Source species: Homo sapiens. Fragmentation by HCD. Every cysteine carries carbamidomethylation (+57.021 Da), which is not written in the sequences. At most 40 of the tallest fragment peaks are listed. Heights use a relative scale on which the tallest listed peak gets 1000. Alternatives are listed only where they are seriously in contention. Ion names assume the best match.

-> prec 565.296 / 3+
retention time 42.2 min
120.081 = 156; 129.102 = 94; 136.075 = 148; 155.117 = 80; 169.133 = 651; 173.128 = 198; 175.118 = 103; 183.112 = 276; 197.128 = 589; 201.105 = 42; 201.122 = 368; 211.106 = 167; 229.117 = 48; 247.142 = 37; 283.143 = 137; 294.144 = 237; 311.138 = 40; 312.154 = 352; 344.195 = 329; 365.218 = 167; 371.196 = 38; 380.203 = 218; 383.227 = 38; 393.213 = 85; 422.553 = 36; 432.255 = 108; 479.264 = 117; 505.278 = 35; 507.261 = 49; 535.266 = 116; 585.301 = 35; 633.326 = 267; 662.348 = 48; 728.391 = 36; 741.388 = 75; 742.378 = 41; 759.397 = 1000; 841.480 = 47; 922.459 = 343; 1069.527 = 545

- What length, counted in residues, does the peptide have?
  Peptide length = 14 residues.

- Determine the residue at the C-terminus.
  W, tryptophan.

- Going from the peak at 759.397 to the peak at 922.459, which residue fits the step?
  The separation is 163.062, consistent with tyrosine (Y) at residue mass 163.063.

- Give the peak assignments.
  y3+	432.255
y5+	662.348
y6+	759.397
y6++	380.203
y7+	922.459
y8+	1069.527
y8++	535.266
y10++	633.326
b2+	229.117
y6-H2O+	741.388
y6-NH3+	742.378
y6-H2O++	371.196
b2-H2O+	211.106
b3-H2O+	312.154
a2+	201.122
int(VP-CO)	169.133
int(VP)	197.128
int(VF)	247.142
int(FY-CO)	283.143
int(FY)	311.138
int(PVF)	344.195
Imm-F	120.081
Imm-Y	136.075

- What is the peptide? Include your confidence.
  EVTVPVFYPTEKVW
Match probability: 99%
Could also be: none

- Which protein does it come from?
  Cell surface glycoprotein MUC18 (MCAM, P43121), residues 240 to 253.